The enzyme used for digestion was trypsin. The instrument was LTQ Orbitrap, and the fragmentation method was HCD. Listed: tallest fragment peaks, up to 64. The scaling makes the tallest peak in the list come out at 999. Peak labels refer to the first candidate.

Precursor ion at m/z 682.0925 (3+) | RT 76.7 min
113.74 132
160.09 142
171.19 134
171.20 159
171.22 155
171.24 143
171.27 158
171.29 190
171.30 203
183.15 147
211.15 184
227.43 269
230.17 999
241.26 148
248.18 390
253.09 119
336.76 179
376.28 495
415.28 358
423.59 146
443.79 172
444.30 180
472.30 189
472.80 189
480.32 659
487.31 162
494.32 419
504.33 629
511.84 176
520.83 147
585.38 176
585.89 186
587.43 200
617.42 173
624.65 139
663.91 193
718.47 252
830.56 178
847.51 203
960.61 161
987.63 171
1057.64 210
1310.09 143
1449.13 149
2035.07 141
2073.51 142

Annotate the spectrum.
376.28	y_1
504.33	y_2
617.42	y_3
718.47	y_4
847.51	y_5
960.61	y_6
1057.64	y_7
587.43	b_1
415.28	b_3++
443.79	b_4++
987.63	b_5
494.32	b_5++
663.91	b_8++
487.31	y_2-NH3
230.17	intact tag
444.30	b_4++ isotope

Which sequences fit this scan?
#1 (tmt)-K(tmt)IEGTPLETIQK(tmt) - confident